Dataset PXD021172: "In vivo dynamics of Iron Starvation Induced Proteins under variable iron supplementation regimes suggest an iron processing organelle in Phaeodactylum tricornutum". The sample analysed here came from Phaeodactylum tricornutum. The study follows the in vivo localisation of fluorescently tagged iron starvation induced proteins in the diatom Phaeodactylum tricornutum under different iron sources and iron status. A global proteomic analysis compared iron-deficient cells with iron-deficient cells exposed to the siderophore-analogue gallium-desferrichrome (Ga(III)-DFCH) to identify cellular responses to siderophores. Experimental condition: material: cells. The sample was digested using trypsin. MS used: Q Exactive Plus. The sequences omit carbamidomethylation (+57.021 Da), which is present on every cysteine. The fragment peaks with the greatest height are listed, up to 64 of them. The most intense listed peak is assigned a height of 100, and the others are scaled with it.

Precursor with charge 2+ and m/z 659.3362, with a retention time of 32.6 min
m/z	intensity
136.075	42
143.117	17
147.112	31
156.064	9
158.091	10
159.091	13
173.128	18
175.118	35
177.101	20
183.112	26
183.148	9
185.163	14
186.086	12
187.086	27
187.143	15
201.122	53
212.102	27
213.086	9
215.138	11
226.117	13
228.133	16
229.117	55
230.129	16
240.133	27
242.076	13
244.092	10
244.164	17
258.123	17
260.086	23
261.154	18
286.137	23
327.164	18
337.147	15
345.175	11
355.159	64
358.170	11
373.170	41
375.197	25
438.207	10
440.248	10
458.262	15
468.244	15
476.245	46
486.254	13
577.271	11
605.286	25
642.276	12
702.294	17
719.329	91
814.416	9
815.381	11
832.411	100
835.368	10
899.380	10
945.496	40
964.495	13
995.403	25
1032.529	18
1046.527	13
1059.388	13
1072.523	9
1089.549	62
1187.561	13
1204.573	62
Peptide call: IDGSLLNETNNK
Probability correct: 99%
Elemental formula: C54H92N16O22
Theoretical neutral mass: 1316.6572 Da
Share of listed intensity explained: 60%
Protein: Aminopeptidase (PHATRDRAFT_29758, B7G824)
Residues: 48-59
Protein's organism: Phaeodactylum tricornutum
Precursor neutral mass: 1316.658 Da
Residues whose order the peaks leave open: none
Peak assignments:
- 832.411: y7
- 719.329: y6
- 355.159: b4-H2O
- 1204.573: y11
- 1089.549: y10
- 229.117: b2
- 201.122: a2
- 476.245: y4
- 373.170: b4
- 945.496: y8
- 147.112: y1
- 605.286: y5
- 375.197: y3
- 286.137: b3
- 260.086: internal DGS
- 261.154: y2
- 1032.529: y9
- 228.133: internal LN
- 458.262: a5
- 468.244: b5-H2O
- 486.254: b5
- 242.076: internal DGS-H2O
- 345.175: a4
- 358.170: y3-NH3
- 815.381: y7-NH3
- 244.092: internal NE
- 1072.523: y10-NH3